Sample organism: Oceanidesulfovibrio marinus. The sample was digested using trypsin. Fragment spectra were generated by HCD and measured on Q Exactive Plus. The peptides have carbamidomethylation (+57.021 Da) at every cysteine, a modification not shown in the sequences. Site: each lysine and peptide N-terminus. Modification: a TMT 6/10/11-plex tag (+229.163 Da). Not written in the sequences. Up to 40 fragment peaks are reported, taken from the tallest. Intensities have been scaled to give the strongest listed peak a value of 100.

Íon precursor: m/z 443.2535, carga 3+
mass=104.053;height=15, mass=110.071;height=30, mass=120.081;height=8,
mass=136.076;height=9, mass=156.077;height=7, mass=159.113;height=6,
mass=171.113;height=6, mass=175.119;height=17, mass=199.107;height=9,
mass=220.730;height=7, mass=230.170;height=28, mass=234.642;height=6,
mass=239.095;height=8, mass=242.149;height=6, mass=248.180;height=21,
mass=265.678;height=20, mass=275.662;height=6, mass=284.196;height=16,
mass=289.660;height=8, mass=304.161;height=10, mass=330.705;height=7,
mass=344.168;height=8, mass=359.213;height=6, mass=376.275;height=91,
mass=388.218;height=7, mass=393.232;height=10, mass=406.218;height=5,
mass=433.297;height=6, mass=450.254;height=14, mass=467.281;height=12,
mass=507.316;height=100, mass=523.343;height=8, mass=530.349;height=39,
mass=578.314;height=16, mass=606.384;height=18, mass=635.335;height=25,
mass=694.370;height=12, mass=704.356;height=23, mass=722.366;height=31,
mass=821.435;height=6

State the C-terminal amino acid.
K, that is, lysine.

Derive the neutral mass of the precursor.
Result 1326.739 Da; calc: (m/z − 1.00728) × 3.

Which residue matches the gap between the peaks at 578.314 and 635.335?
Taking the difference yields 57.021, in agreement with glycine (G), residue mass 57.021.

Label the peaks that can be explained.
y1 (376.275) | y2 (507.316) | y3 (606.384) | b1 (393.232) | b2 (450.254) | b3 (578.314) | b4 (635.335) | b5 (722.366) | b6 (821.435) | b5-H2O (704.356) | a5 (694.370) | M immonium (104.053) | Y immonium (136.076) | intact tag (230.170)

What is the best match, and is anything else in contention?
YGQGSVMK - secure

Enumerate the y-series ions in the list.
y1, y2 and y3.